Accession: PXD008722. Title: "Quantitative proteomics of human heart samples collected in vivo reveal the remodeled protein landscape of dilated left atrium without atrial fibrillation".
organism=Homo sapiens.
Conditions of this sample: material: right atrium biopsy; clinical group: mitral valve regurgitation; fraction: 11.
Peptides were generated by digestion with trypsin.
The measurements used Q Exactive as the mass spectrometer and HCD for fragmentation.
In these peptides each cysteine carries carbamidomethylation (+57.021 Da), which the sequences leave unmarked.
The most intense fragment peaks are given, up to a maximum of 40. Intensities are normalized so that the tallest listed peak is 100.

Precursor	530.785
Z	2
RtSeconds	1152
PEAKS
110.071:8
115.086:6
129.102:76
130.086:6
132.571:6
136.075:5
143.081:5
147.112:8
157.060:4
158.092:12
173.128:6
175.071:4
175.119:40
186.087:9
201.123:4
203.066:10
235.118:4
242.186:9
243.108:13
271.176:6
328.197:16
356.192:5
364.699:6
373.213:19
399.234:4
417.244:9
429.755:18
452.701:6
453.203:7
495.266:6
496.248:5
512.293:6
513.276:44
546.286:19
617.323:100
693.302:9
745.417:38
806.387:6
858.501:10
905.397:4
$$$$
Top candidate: SDLKAELER [near certain]
Elemental formula: C44H77N13O17 | Monoisotopic mass: 1059.5560 Da | From protein: Cytoplasmic dynein 1 intermediate chain 1 (DYNC1I1, O14576) | Position in protein: 5-13 | Organism: Homo sapiens
Ions assigned:
  175.119 y_1
  417.244 y_3
  546.286 y_4
  617.323 y_5
  745.417 y_6
  373.213 y_6++
  858.501 y_7
  429.755 y_7++
  203.066 b_2
  158.092 y_1-NH3
  399.234 y_3-H2O
  364.699 y_6-NH3++
  175.071 a_2
  242.186 LK internal